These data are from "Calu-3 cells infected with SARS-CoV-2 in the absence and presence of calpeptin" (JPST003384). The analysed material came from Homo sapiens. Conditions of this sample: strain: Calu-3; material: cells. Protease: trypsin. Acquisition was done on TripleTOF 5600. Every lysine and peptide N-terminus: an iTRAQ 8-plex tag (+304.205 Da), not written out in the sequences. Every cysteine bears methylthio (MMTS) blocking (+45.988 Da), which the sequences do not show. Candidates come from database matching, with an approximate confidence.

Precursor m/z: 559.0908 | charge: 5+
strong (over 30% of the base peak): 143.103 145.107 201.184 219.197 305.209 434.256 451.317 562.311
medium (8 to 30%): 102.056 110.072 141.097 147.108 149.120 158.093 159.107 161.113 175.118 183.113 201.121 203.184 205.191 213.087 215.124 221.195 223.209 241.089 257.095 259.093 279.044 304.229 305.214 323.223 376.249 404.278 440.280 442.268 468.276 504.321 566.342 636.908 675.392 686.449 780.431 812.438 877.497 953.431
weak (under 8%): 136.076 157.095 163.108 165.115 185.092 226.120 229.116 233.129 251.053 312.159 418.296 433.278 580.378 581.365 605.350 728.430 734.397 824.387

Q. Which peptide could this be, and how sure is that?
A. EQICEVEEGDKPDVDK [secure]

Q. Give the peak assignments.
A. 451.32 y1; 566.34 y2; 780.43 y4; 877.50 y5; 434.26 b1; 562.31 b2; 675.39 b3; 824.39 b4; 953.43 b5; 605.35 internal-GDK; 734.40 internal-EGDK; 305.21 cleaved tag